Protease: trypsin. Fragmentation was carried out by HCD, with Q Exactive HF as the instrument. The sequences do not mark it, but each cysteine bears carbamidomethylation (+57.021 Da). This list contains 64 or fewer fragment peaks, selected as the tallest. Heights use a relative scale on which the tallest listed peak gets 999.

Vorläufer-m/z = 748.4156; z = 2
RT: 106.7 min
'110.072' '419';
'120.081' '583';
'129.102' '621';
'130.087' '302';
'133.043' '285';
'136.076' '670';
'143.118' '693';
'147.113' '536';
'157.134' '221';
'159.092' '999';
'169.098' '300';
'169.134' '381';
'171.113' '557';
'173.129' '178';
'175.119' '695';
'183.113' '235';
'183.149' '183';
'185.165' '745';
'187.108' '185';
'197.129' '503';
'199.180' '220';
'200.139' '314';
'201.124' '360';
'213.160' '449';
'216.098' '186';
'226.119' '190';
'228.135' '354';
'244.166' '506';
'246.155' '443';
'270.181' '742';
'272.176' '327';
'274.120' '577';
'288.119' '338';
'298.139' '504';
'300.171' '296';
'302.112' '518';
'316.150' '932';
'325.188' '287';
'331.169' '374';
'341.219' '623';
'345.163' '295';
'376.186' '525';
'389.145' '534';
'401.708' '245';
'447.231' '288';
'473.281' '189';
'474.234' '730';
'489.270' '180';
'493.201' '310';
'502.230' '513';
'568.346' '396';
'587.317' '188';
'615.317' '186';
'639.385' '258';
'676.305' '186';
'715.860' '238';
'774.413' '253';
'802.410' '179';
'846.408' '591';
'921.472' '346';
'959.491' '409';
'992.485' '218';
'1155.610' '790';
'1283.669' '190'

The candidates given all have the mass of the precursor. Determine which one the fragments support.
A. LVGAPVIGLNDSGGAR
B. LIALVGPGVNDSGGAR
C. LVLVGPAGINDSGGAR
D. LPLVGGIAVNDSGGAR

Option A: LVGAPVIGLNDSGGAR.

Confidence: secure
Peak annotations:
1155.610  y12
185.165  a2
270.181  b3
175.119  y1
341.219  b4
846.408  y9
213.160  b2
246.155  y2
959.491  y10
228.135  internal-VGA
447.231  y5
325.188  internal-VGAP
226.119  internal-GAP
1283.669  y14
676.305  y7